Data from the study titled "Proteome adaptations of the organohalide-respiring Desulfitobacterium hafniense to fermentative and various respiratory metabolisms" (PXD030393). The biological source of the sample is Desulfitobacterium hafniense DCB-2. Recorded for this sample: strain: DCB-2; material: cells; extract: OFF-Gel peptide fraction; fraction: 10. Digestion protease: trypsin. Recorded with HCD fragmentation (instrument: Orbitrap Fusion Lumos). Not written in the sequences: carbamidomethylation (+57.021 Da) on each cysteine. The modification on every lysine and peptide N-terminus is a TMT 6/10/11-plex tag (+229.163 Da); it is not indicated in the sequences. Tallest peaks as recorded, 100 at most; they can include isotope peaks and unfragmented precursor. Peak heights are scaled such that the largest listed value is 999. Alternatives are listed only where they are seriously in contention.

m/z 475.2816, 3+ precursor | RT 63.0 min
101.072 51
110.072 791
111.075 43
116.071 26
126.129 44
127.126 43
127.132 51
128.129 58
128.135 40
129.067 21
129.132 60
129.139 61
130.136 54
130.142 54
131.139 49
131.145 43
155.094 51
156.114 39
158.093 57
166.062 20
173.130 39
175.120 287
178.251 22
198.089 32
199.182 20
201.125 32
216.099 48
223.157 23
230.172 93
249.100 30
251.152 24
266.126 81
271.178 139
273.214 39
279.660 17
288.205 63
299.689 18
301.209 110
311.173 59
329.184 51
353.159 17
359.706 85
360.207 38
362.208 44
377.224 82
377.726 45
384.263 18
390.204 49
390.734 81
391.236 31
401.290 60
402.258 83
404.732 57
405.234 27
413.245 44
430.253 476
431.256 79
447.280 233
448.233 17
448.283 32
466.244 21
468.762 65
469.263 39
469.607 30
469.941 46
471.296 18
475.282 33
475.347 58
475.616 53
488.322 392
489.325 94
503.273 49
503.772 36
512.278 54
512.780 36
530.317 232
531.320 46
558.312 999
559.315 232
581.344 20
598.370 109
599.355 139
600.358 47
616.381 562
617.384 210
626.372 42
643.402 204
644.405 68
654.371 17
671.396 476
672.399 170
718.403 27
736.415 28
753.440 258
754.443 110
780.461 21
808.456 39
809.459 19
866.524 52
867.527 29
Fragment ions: 175.120: y1+ +R, 288.205: y2+ +I, 401.290: y3+ +I, 488.322: y4+ +S, 616.381: y5+ +Q, 753.440: y6+ +H, 377.224: y6++, 866.524: y7+ +L, 301.209: b1+ +A, 430.253: b2+ +E, 558.312: b3+ +Q, 671.396: b4+ +L, 808.456: b5+ +H, 404.732: b5++, 468.762: b6++ +Q, 512.278: b7++ +S, 158.093: y1-NH3+, 271.178: y2-NH3+, 384.263: y3-NH3+, 471.296: y4-NH3+, 598.370: y5-H2O+, 599.355: y5-NH3+, 299.689: y5-H2O++, 736.415: y6-NH3+, 654.371: b4-NH3+, 503.273: b7-H2O++, 273.214: a1+, 402.258: a2+, 530.317: a3+, 643.402: a4+, 780.461: a5+, 469.607: p-NH3+++, 475.282: p+++, 173.130: int. SI-CO, 198.089: int. QS-H2O, 201.125: int. SI, 216.099: int. QS, 223.157: int. LH-CO, 251.152: int. LH, 266.126: int. HQ, 311.173: int. QSI-H2O, 329.184: int. QSI, 353.159: int. HQS, 466.244: int. LHQS, 101.072: imm Q, 110.072: imm H, 230.172: tag ion, 126.129: tag reporter, 127.126: tag reporter, 127.132: tag reporter, 128.129: tag reporter, 128.135: tag reporter, 129.132: tag reporter, 129.139: tag reporter, 130.136: tag reporter, 130.142: tag reporter, 131.139: tag reporter, 131.145: tag reporter, 111.075: imm H iso1, 377.726: y6++ iso1, 405.234: b5++ iso1, 431.256: b2+ iso1, 469.263: b6++ iso1, 469.941: p-NH3+++ iso1, 475.616: p+++ iso1, 489.325: y4+ iso1, 503.772: b7-H2O++ iso1, 512.780: b7++ iso1, 531.320: a3+ iso1, 559.315: b3+ iso1, 600.358: y5-NH3+ iso1, 617.384: y5+ iso1, 644.405: a4+ iso1, 672.399: b4+ iso1, 754.443: y6+ iso1, 809.459: b5+ iso1, 867.527: y7+ iso1
Best candidate: AEQLHQSIIR 0.99
Elemental formula: C59[13C]4H107N18[15N]O18
Calculated monoisotopic mass: 1422.8146 Da
Precursor error: +5.9 ppm
Bond coverage: 9 of 9
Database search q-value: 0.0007
Protein: Uncharacterized protein (Dhaf_1548, B8FP73)
Species: Desulfitobacterium hafniense